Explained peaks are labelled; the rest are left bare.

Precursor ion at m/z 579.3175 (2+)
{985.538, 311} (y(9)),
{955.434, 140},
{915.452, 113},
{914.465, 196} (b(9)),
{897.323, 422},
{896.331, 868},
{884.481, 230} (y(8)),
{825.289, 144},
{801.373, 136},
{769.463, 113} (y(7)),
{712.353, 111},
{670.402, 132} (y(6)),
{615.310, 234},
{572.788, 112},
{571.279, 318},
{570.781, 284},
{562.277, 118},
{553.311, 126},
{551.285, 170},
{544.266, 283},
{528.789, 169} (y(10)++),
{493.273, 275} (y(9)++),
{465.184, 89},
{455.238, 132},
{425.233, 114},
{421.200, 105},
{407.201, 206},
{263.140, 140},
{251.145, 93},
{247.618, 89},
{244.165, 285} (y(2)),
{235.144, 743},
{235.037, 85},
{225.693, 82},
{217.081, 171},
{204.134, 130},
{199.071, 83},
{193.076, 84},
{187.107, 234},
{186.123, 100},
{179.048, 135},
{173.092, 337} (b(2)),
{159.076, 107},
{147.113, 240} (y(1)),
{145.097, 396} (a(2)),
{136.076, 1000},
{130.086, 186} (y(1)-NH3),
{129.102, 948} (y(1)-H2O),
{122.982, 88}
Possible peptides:
* TATDVVRGNPK, probability 0.99
Backbone bonds with an ion: 7 of 10
Protein's organism: Homo sapiens
Precursor neutral mass: 1156.620 Da
Specificity: one end was not made by the enzyme
Order not fixed by the main ion series: V6-N9

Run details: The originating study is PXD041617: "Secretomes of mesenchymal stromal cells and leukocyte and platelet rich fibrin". The biological material was derived from Homo sapiens. Experimental condition: material: L-PRF conditioned medium; extract: conditioned medium, 3 kDa ultrafiltration. Proteolysis: trypsin. Spectra were recorded on LTQ Orbitrap Elite using HCD fragmentation.